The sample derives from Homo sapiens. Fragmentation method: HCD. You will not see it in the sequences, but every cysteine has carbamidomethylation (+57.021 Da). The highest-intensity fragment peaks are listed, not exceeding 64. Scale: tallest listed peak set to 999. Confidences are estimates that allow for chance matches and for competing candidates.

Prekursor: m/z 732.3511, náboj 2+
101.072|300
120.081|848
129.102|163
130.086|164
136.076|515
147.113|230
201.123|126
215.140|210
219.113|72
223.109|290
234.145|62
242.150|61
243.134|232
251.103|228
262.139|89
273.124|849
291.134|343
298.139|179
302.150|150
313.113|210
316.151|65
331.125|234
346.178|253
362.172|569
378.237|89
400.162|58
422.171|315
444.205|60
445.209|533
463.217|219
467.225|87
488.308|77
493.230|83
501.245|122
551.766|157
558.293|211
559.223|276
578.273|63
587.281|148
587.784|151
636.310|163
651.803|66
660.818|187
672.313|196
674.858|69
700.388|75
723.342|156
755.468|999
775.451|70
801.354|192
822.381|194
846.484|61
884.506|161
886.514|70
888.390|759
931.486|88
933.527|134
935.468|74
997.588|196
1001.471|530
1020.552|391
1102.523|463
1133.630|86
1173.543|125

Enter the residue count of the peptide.
Residues: 12.

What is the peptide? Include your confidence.
1. [Acetyl]-TFATLSELHCDK | 90%

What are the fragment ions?
147.113	y1
262.139	y2
422.171	y3
559.223	y4
672.313	y5
801.354	y6
888.390	y7
1001.471	y8
501.245	y8 2+
1102.523	y9
551.766	y9 2+
1173.543	y10
587.281	y10 2+
660.818	y11 2+
291.134	b2
362.172	b3
463.217	b4
129.102	y1-H2O
130.086	y1-NH3
578.273	y10-H2O 2+
651.803	y11-H2O 2+
273.124	b2-H2O
445.209	b4-H2O
558.293	b5-H2O
723.342	p-H2O 2+
201.123	internal LS
215.140	internal TL
219.113	internal FA
243.134	internal EL
467.225	internal SELH
120.081	immonium F
587.784	y10 2+ isotope

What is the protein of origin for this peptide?
Hemoglobin subunit beta (HBB, P68871), residues 85 to 96.

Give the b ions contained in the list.
b2, b3 and b4.